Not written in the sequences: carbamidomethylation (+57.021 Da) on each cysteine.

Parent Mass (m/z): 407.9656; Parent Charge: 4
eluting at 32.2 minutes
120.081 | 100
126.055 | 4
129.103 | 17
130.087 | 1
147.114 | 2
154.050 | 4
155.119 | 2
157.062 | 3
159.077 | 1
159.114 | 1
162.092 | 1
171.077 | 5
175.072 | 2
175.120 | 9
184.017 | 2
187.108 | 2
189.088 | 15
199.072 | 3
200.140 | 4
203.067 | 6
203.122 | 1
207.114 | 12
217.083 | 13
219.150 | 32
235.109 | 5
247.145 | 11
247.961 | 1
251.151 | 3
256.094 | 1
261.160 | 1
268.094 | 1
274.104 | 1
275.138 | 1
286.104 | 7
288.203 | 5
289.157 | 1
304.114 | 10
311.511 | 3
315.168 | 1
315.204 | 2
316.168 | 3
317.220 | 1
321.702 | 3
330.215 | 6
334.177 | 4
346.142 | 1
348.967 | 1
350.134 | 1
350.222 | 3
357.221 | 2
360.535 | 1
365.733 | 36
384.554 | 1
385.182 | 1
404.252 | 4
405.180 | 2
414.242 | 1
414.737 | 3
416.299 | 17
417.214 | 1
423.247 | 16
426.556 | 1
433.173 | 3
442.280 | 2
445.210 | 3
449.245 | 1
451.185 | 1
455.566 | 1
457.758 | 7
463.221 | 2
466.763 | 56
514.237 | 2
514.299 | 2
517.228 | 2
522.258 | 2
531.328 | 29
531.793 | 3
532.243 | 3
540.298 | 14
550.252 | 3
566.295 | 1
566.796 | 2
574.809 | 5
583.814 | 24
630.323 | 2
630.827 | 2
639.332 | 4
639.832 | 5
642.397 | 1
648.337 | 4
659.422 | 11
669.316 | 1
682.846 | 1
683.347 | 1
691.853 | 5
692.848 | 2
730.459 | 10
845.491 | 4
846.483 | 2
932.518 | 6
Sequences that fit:
- FVSESFSDAKDKLR, 0.99
Monoisotopic mass: 1627.8206 Da | Mass error: +7.8 ppm | Backbone bonds with an ion: 12 of 13 | Stretches of unproven order: F1-V2
Peak labels:
F immonium	120.081
internal-VS-CO	159.114
internal-SD-CO	175.072
y(1)	175.120
internal-VS	187.108
internal-SE-CO	189.088
internal-SE-H2O	199.072
y(3)-NH3(2+)	200.140
internal-SD	203.067
internal-SF-CO	207.114
internal-SE	217.083
a(2)	219.150
internal-SF	235.109
b(2)	247.145
internal-SDA-H2O	256.094
internal-SDA	274.104
internal-SES-H2O	286.104
y(2)	288.203
internal-SES	304.114
y(8)(3+)	311.511
internal-DAK	315.168
b(3)-H2O	316.168
y(5)-NH3(2+)	321.702
y(5)(2+)	330.215
b(3)	334.177
internal-FSD	350.134
y(6)-NH3(2+)	357.221
y(9)(3+)	360.535
y(6)(2+)	365.733
y(7)-H2O(2+)	414.242
y(7)-NH3(2+)	414.737
y(3)	416.299
y(7)(2+)	423.247
b(4)-H2O	445.210
internal-SESF	451.185
y(8)-H2O(2+)	457.758
b(4)	463.221
y(8)(2+)	466.763
y(4)-NH3	514.299
a(5)	522.258
y(4)	531.328
b(5)-H2O	532.243
y(9)(2+)	540.298
b(5)	550.252
y(10)-H2O(2+)	574.809
y(10)(2+)	583.814
y(11)-H2O(2+)	639.332
y(11)-H2O(2+)+i	639.832
y(5)-NH3	642.397
y(11)(2+)	648.337
y(5)	659.422
y(12)-H2O(2+)	682.846
y(12)-H2O(2+)+i	683.347
y(12)(2+)	691.853
y(6)	730.459
y(7)	845.491
y(8)	932.518

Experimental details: The sample originates from Homo sapiens. Fragmentation method: HCD.